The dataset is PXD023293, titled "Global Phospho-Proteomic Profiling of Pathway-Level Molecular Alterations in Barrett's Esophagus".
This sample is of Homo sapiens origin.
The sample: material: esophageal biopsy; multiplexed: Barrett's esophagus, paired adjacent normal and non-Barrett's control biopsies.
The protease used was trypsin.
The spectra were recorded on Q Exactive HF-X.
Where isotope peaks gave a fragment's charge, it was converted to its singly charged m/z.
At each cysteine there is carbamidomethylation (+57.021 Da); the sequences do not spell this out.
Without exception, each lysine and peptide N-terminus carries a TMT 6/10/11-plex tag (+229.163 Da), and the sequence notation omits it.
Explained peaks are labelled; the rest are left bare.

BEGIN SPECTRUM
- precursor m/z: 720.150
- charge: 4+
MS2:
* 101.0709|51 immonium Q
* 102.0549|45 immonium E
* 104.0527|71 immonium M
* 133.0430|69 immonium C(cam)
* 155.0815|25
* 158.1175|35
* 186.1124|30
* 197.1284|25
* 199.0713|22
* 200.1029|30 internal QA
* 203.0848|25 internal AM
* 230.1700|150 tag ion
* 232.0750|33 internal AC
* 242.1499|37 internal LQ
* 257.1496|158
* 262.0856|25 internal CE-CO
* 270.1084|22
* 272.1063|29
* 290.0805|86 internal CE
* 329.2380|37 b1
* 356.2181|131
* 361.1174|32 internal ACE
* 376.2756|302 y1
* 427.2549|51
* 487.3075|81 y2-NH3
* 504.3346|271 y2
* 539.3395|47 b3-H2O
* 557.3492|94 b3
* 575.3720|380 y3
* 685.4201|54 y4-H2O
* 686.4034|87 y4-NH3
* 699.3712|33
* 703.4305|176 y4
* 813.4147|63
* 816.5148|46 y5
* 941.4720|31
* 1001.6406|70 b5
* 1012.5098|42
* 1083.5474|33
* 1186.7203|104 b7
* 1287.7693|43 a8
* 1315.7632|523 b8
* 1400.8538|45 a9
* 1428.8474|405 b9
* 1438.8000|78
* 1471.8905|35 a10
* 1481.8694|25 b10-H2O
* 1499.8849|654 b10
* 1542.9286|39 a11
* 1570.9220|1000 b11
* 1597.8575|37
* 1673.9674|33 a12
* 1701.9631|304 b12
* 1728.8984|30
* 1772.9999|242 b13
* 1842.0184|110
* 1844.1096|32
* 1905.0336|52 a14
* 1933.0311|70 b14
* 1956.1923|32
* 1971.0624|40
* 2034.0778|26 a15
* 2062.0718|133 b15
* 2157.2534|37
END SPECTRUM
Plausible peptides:
* VLDSKGQELAAMACELQAQK, probability 0.99
Chemical formula: C115[13C]12H216N29[15N]3O38S2; Explained intensity: 84%; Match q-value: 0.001; From protein: Periplakin (PPL, O60437)